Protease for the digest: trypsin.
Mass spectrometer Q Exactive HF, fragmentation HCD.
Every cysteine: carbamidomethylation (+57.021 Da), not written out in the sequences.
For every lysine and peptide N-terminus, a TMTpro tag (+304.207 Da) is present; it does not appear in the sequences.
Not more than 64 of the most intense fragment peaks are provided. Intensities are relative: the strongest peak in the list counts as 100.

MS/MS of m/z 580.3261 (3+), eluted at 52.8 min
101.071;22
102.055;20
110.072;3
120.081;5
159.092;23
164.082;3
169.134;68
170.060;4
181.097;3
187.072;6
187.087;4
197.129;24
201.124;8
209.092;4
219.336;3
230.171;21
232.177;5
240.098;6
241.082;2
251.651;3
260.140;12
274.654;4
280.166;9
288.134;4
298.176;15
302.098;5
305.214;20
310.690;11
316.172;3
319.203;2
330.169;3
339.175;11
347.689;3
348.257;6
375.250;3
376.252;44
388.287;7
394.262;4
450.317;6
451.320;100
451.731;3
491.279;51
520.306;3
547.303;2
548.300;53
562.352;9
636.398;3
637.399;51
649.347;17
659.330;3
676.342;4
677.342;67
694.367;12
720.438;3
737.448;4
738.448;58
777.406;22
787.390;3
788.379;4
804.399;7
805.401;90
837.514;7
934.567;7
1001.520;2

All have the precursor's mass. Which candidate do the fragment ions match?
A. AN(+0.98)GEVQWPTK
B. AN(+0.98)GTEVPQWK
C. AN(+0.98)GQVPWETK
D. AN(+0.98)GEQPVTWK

Option: D; peptide: AN(+0.98)GEQPVTWK.

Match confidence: 99%
Peak identities:
ion	m/z
imm(Q)	101.071
imm(E)	102.055
imm(W)	159.092
int PV-CO	169.134
int GE	187.072
int PV	197.129
int VT	201.124
int TW-CO	260.140
int PVT-H2O	280.166
int TW	288.134
int PVT	298.176
int N(+0.98)GE	302.098
tag ion	305.214
y2-NH3²⁺	310.690
y2²⁺	319.203
a1	348.257
b1	376.252
y1	451.320
b2	491.279
a3	520.306
b3	548.300
y2	637.399
a4	649.347
b4-H2O	659.330
b4	677.342
y3-H2O	720.438
y3	738.448
a5	777.406
b5-H2O	787.390
b5-NH3	788.379
b5	805.401
y4	837.514
y5	934.567
b7	1001.520